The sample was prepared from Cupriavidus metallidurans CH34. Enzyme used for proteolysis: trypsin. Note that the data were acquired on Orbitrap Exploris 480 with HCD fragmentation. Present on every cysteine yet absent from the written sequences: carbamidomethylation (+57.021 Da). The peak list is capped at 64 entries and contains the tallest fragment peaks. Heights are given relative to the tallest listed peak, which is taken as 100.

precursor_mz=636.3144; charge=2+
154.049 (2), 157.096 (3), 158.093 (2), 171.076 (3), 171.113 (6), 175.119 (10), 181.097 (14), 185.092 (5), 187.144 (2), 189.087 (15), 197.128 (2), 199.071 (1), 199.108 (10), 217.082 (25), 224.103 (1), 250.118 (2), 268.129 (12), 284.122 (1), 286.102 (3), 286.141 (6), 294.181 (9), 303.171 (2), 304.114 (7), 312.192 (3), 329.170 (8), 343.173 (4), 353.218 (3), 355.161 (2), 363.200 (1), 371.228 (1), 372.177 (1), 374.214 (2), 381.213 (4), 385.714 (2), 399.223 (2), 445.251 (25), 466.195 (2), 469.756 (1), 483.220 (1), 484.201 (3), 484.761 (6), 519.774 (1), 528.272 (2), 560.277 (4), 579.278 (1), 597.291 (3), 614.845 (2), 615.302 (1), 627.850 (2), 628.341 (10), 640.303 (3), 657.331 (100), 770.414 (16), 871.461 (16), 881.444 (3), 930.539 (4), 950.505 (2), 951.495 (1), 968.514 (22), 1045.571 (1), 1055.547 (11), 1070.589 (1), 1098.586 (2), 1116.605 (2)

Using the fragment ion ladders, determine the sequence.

Precursor: m/z 636.3144; charge: 2+; neutral mass: 1270.614 Da.

With water plus a proton (19.018) as the starting point, the y ladder from the C-terminus reads:
y1 175.119: +156.101 = R
y3 374.214: +199.095 = a gap, perhaps A + Q
y4 445.251: +71.037 = A
y5 560.277: +115.026 = D
y6 657.331: +97.054 = P
y7 770.414: +113.083 = L/I
y8 871.461: +101.047 = T
y9 968.514: +97.053 = P
y10 1055.547: +87.033 = S
Difference between MH+ and the last y ion: 216.07 = a gap, perhaps D + T, or E + S

For the b series, read from the N-terminus and start from a proton (1.007):
b2 217.082: +216.075 = a gap, perhaps D + T, or E + S
b3 304.114: +87.032 = S
b? 615.302: +311.188 = a gap of unknown composition

Putting the steps together: [gap 216.075]SPTLPDA[gap 199.095]R. This is not a full sequence. L = Leu or Ile.

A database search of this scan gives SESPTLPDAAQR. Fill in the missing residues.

216.075 Da is SE, whose residues add up to 216.075.
199.095 Da is AQ, whose residues add up to 199.096.
Total: 1270.615 Da calculated, 1270.614 Da from the precursor.

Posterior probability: 0.99
Ion assignments: internal SP-CO = 157.10 | y1-NH3 = 158.09 | internal PT-CO = 171.11 | y1 = 175.12 | internal PT-H2O = 181.10 | internal SP = 185.09 | a2 = 189.09 | b2-H2O = 199.07 | internal PT = 199.11 | b2 = 217.08 | internal SPT-H2O = 268.13 | internal PDA = 284.12 | b3-H2O = 286.10 | internal SPT = 286.14 | internal PTL-H2O = 294.18 | b3 = 304.11 | internal PTL = 312.19 | y6 2+ = 329.17 | internal PDAA = 355.16 | y3 = 374.21 | y7 2+ = 385.71 | internal SPTL = 399.22 | y4 = 445.25 | internal PDAAQ = 483.22 | b5-H2O = 484.20 | y9 2+ = 484.76 | y10 2+ = 528.27 | y5 = 560.28 | b6-H2O = 597.29 | b6 = 615.30 | y6-NH3 = 640.30 | y6 = 657.33 | y7 = 770.41 | y8 = 871.46 | y9-H2O = 950.51 | y9-NH3 = 951.50 | y9 = 968.51 | y10 = 1055.55